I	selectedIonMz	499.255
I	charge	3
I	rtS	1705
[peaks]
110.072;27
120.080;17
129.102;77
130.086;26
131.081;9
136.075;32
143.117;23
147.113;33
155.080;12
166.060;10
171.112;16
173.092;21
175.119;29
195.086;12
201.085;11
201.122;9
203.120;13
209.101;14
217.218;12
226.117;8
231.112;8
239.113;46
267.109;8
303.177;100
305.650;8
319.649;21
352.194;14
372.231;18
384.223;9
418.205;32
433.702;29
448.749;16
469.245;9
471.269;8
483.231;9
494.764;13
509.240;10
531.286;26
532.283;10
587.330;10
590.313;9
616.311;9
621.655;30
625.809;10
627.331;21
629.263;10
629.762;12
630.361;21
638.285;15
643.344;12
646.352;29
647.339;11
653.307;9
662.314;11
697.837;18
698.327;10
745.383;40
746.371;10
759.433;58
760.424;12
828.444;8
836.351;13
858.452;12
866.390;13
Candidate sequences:
- NKEHEIDVIDQR (confidence 0.99)
PTMs: none | Elemental formula: C62H102N20O23 | Monoisotopic mass: 1494.7427 Da | Share of listed intensity explained: 32% | Bonds covered: 8 of 11 | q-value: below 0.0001 | Protein match: YEATS domain-containing protein 2 (Yeats2, Q3TUF7)
Annotation: {"y1": 175.119, "y2": 303.177, "y3": 418.205, "y4": 531.286, "y5": 630.361, "y6": 745.383, "y7": 858.452, "b4": 509.240, "b5": 638.285, "b5^2": 319.649, "b7": 866.390, "b7^2": 433.702, "b8^2": 483.231, "b2-17": 226.117, "imm(H)": 110.072}

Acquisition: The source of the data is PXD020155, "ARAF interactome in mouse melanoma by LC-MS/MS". Taxonomy: Mus musculus. Conditions of this sample: strain: NRAS-mutated mouse melanoma cells; material: cultured melanoma cells; medium: HAM F-12 with 10% fetal bovine serum; extract: anti-ARAF immunoprecipitation, on-bead tryptic digest. For digestion, trypsin was used. MS/MS on Q Exactive HF-X, fragmentation by HCD.